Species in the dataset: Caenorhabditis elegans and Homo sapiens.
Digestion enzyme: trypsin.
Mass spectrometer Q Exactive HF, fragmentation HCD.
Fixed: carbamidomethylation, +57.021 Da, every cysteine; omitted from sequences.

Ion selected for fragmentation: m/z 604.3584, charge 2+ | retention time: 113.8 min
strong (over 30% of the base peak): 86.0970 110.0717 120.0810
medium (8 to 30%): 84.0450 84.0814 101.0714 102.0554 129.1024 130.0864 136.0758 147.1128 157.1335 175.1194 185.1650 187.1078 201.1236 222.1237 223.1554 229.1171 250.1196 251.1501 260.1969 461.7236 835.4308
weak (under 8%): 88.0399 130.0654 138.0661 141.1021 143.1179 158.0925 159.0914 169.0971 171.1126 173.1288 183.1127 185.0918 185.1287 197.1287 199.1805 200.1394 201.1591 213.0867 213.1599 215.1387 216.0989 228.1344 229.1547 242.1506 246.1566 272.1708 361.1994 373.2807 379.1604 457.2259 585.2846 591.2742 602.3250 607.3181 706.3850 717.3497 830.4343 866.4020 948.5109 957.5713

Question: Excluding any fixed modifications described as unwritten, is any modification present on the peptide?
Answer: Modifications to report: none.

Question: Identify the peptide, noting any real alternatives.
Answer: HLQIDVELLK
Assignment confidence: almost certain

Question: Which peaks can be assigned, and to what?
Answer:
147.11: y1 +K
260.20: y2 +L
373.28: y3 +L
251.15: b2 +HL
607.32: b5 +QID
706.39: b6 +V
835.43: b7 +E
948.51: b8 +L
129.10: y1-18
130.09: y1-17
361.20: b3-18
223.16: a2
201.12: internal-ID-28
229.12: internal-ID
242.15: internal-LQ
457.23: internal-IDVE
84.05: imm E-18
84.08: imm K-17
86.10: imm L/I
88.04: imm D
101.07: imm Q
102.06: imm E
110.07: imm H

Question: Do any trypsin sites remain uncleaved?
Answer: Missed sites: 0.